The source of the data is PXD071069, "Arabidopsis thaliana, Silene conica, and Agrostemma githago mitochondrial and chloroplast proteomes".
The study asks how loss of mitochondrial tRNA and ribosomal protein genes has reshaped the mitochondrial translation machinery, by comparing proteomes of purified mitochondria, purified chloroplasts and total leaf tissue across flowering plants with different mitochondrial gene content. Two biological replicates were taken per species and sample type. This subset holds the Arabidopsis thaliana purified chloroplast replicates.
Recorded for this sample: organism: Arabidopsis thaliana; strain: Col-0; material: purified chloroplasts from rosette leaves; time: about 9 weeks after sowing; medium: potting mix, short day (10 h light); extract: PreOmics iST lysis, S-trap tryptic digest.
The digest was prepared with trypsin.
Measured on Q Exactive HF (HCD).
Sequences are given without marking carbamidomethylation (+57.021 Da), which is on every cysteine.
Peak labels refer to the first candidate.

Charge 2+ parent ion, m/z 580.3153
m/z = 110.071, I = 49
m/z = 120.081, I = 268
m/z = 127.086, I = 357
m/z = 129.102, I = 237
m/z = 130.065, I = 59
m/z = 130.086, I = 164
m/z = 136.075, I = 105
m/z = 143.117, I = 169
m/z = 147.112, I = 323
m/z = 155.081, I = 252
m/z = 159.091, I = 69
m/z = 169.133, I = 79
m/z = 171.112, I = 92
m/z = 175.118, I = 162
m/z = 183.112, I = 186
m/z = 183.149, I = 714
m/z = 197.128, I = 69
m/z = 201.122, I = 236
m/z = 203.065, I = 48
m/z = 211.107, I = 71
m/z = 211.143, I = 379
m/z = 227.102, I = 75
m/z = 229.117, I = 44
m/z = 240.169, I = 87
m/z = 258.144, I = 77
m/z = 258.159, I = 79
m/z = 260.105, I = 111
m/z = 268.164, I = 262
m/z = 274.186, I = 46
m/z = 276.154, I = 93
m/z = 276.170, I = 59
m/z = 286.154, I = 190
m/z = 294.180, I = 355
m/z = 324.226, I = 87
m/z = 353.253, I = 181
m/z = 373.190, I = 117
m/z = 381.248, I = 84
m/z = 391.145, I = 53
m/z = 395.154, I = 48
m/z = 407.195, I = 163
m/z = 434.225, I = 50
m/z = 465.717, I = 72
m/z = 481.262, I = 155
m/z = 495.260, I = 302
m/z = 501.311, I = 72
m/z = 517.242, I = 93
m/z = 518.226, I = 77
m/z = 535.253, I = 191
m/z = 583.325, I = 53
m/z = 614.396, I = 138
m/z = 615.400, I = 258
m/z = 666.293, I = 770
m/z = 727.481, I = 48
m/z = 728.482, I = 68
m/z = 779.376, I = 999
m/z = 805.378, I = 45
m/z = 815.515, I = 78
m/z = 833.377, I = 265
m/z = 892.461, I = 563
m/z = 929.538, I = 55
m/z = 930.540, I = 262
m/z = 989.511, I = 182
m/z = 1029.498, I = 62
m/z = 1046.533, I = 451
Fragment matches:
- 147.112: y1 +K
- 276.154: y2 +E
- 407.195: y3 +M
- 535.253: y4 +Q
- 666.293: y5 +M
- 779.376: y6 +L
- 892.461: y7 +L
- 989.511: y8 +P
- 495.260: y8^2
- 1046.533: y9 +G
- 171.112: b2 +IG
- 268.164: b3 +P
- 381.248: b4 +L
- 129.102: y1-H2O
- 130.086: y1-NH3
- 258.144: y2-H2O
- 517.242: y4-H2O
- 518.226: y4-NH3
- 1029.498: y9-NH3
- 143.117: a2
- 240.169: a3
- 353.253: a4
- 127.086: int. GP-CO
- 155.081: int. GP
- 183.149: int. PL-CO
- 211.143: int. PL
- 260.105: int. MQ
- 324.226: int. PLL
- 373.190: int. LMQ
- 391.145: int. MQM
- 583.325: int. PLLMQ
Interpretation: IGPLLMQMEK (prob. 99%)
Monoisotopic mass: 1158.6141 Da | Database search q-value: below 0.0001 | Measured neutral mass: 1158.616 Da | Order not shown by the fragments: none